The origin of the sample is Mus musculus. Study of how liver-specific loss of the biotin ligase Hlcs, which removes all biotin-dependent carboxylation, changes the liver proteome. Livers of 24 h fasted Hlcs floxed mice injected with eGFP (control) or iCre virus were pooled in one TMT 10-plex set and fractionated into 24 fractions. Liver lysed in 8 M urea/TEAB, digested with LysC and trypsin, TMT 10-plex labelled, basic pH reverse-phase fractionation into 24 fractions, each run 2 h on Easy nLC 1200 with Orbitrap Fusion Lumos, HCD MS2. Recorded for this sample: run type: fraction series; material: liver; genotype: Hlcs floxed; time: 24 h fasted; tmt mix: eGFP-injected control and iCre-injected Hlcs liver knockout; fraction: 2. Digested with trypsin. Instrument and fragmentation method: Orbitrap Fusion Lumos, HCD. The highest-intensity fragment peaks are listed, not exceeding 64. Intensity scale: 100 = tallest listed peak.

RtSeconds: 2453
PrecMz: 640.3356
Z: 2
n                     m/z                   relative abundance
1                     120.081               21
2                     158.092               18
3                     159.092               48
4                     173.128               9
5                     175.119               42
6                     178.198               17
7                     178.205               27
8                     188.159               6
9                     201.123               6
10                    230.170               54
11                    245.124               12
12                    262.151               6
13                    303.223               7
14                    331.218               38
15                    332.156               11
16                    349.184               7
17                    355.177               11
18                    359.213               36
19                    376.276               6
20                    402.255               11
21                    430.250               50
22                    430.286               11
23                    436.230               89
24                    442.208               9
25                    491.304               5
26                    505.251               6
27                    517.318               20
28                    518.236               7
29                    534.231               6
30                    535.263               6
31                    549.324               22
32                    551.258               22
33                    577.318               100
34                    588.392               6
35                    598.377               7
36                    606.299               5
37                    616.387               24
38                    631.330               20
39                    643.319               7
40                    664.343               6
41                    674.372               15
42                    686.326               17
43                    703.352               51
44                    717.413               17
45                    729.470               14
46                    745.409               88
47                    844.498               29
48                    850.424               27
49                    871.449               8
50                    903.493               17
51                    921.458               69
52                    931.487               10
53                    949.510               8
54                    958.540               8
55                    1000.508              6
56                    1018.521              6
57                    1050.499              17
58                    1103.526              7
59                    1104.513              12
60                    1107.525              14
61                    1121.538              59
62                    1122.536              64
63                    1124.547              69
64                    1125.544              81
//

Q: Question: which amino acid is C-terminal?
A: R, that is, arginine.

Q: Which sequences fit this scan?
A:
1. [+229.1629]-EAFPAWSSR, 99%

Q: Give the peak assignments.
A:
m/z 175.119: y1
m/z 262.151: y2
m/z 349.184: y3
m/z 535.263: y4
m/z 606.299: y5
m/z 703.352: y6
m/z 850.424: y7
m/z 921.458: y8
m/z 359.213: b1
m/z 430.250: b2
m/z 577.318: b3
m/z 674.372: b4
m/z 745.409: b5
m/z 931.487: b6
m/z 1018.521: b7
m/z 158.092: y1-NH3
m/z 245.124: y2-NH3
m/z 332.156: y3-NH3
m/z 518.236: y4-NH3
m/z 686.326: y6-NH3
m/z 1000.508: b7-H2O
m/z 331.218: a1
m/z 402.255: a2
m/z 549.324: a3
m/z 717.413: a5
m/z 903.493: a6
m/z 631.330: precursor-H2O++
m/z 355.177: int PAW
m/z 442.208: int PAWS
m/z 120.081: immonium F
m/z 159.092: immonium W
m/z 230.170: cleaved tag